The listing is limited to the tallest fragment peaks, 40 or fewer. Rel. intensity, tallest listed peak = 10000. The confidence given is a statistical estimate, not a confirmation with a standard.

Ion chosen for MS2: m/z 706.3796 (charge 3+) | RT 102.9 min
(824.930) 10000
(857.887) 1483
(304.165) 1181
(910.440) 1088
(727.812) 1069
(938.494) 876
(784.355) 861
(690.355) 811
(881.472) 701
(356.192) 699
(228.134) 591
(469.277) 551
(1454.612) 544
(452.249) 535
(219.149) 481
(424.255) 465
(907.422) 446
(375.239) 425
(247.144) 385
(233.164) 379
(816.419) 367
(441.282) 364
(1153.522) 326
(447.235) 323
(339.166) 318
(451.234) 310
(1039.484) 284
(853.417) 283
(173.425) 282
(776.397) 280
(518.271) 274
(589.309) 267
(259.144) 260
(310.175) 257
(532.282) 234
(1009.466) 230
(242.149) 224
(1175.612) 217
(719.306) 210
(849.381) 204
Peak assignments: y5 = 532.282, y7 = 690.355, y12 = 1175.612, y15^2+ = 776.397, y16^2+ = 824.930, y17^2+ = 881.472, y18^2+ = 938.494, b3 = 242.149, b4 = 356.192, b5 = 469.277, y16-NH3^2+ = 816.419, b4-NH3 = 339.166, b5-NH3 = 452.249, a5 = 441.282, int LN = 228.134
First choice: GALNIPGYRPAGIFSAGTAQR
Confidence in the match: 90%
PTMs: none | Calculated mass: 2116.1178 Da | Matched intensity: 58% | Order not fixed by the main ion series: G1-L3, G7-R9, P10-F14, S15-A16, G17-R21
Probable second peptide in the scan: VGFVFIGDENEGYTAAHYK (3+), giving b3 = 304.165, y2 = 310.175, y3 = 447.235, y4 = 518.271, y5 = 589.309, y7 = 853.417, y8 = 910.440, y9 = 1039.484, y10 = 1153.522, y13 = 1454.612

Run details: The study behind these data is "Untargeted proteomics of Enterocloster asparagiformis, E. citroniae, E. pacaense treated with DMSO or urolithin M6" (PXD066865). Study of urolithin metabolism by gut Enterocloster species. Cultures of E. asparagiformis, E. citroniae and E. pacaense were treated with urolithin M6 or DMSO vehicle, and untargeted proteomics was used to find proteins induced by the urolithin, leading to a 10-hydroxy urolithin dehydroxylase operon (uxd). Recorded for this sample: material: cell lysate; treatment: vehicle (DMSO); time: 4 h. Cleavage enzyme: trypsin. Which instrument? Orbitrap Fusion.